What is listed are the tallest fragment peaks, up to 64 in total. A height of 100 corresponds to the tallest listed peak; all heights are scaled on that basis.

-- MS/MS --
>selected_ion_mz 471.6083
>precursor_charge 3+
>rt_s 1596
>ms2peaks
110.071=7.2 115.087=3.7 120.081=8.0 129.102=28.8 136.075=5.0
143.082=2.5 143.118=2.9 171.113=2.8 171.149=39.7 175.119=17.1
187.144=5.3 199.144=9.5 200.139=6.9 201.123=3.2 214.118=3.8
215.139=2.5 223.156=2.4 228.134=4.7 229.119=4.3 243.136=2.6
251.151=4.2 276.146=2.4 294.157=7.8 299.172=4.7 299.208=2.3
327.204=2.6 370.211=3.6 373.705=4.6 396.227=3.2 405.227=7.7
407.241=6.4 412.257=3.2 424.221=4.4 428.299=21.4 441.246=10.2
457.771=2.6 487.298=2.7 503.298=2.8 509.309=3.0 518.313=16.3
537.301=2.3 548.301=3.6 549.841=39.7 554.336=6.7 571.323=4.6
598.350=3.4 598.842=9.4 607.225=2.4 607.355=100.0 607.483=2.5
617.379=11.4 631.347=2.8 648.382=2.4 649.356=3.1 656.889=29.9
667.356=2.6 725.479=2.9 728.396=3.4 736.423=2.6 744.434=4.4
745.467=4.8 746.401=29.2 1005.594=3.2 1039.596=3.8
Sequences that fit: {"AAAINIIPTTTGAAK": 0.99}
Mass error: -0.3 ppm
Explained intensity: 22%
Backbone bonds with an ion: 8 of 14
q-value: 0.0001
Organism: Akkermansia muciniphila
Neutral mass: 1411.803 Da
Labelled peaks:
  115.09 a2+
  129.10 y1-H2O+
  143.08 b2+
  200.14 y2-H2O+
  201.12 y2-NH3+
  214.12 b3+
  299.21 a4+
  327.20 b4+
  373.71 y8++
  424.22 b5-NH3+
  441.25 b5+
  537.30 b6-NH3+
  548.30 y6+
  554.34 b6+
  631.35 y7-H2O+
  649.36 y7+
  728.40 y8-H2O+
  746.40 y8+

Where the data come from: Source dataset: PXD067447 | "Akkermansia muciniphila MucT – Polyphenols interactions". The sample material stems from Akkermansia muciniphila ATCC BAA-835. Protease used: trypsin. Instrument: Orbitrap Exploris 480; fragmentation: HCD.